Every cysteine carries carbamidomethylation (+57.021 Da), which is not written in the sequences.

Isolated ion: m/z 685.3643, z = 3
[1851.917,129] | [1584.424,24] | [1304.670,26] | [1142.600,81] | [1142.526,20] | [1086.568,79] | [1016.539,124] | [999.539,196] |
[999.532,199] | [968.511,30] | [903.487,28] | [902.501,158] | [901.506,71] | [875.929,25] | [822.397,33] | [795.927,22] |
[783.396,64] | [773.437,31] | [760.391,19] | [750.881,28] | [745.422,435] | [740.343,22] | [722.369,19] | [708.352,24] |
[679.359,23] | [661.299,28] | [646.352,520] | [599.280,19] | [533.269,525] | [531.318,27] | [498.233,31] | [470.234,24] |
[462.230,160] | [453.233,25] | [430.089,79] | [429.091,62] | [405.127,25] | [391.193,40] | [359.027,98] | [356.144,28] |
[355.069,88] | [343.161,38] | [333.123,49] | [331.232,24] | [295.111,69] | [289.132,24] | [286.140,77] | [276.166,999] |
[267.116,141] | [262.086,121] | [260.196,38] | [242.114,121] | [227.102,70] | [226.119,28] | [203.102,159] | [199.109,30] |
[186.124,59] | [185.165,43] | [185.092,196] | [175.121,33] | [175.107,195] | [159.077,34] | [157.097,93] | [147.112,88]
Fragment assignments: 147.11 y1; 260.20 y2; 331.23 y3; 531.32 y5; 773.44 y7; 902.50 y8; 999.54 y9; 1086.57 y10; 159.08 b2; 498.23 b5; 599.28 b6; 783.40 b8; 968.51 b10; 242.11 b3-H2O; 343.16 b4-H2O; 822.40 b9-H2O; 470.23 a5; 679.36 p-H2O^3+
Sequence: GTTTHTLAGKSPEEIAEAIK
Estimated probability: 99%
Other possibilities: -
Chemical formula: C88H148N24O32; Mass error: +0.9 ppm; Cleavages seen: 12 of 19; Source protein: Methyl-accepting transducer domain-containing protein (NVIE_028690, A0A060HKV1); Location: 6-25; Precursor neutral mass: 2053.071 Da; Residues whose order the peaks leave open: G1-T2, T3-H5, L7-A8, G9-K10, E14-I15, A16-E17

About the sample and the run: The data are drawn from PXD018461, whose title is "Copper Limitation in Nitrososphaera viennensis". Taxon: Nitrososphaera viennensis EN76. Conditions of this sample: strain: EN76; material: cells; treatment: copper limitation (TETA chelator); time: 13 days; extract: TRIzol protein extract. Protein cleavage by trypsin. Measurements were performed with Q Exactive Plus as the instrument. These are deconvoluted peaks, so an ion of higher charge, the precursor included, can appear at its 1+ m/z.